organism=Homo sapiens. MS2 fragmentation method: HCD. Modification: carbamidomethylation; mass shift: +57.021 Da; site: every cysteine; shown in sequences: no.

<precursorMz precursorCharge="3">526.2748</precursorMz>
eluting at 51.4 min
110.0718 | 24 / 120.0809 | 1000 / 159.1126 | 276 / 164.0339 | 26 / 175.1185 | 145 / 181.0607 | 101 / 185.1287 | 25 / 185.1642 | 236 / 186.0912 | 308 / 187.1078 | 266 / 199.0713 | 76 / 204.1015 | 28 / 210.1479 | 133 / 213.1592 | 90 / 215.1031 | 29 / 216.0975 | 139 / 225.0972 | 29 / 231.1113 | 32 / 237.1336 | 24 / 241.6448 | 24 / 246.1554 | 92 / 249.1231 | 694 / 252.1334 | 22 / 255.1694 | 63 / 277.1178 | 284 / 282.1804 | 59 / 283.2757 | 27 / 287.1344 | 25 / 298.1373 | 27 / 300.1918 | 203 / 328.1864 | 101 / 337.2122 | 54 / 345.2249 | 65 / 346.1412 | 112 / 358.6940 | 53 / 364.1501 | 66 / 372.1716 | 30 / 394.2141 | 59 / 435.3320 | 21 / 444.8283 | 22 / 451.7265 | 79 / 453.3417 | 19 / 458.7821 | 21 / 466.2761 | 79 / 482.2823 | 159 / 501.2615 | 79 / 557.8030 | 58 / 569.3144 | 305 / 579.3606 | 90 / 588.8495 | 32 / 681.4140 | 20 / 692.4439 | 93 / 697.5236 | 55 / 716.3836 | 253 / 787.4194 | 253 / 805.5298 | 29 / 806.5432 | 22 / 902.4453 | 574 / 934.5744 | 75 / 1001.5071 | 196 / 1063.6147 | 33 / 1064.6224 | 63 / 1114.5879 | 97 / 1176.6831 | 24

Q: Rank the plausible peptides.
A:
* FESVLVDAFSHVAR	0.99

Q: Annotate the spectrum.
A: y(1) = 175.1185; y(2) = 246.1554; y(3) = 345.2249; y(4) = 482.2823; y(4)++ = 241.6448; y(5) = 569.3144; y(6) = 716.3836; y(6)++ = 358.6940; y(7) = 787.4194; y(7)++ = 394.2141; y(8) = 902.4453; y(8)++ = 451.7265; y(9) = 1001.5071; y(9)++ = 501.2615; y(10) = 1114.5879; y(10)++ = 557.8030; b(2) = 277.1178; b(3) = 364.1501; b(3)-H2O = 346.1412; a(2) = 249.1231; internal SV-CO = 159.1126; internal VL-CO = 185.1642; internal SV = 187.1078; internal VL = 213.1592; internal VD = 215.1031; internal SH = 225.0972; internal HV = 237.1336; internal SVL-H2O = 282.1804; internal SVL = 300.1918; internal LVD = 328.1864; immonium H = 110.0718; immonium F = 120.0809
Likely co-fragmented peptide: SQALIEELLLYKR/3 at m/z 525.97, with b(2) = 216.0975; b(3) = 287.1344; y(3) = 466.2761; y(4) = 579.3606; y(5) = 692.4439; y(6) = 805.5298; y(7) = 934.5744; y(8) = 1063.6147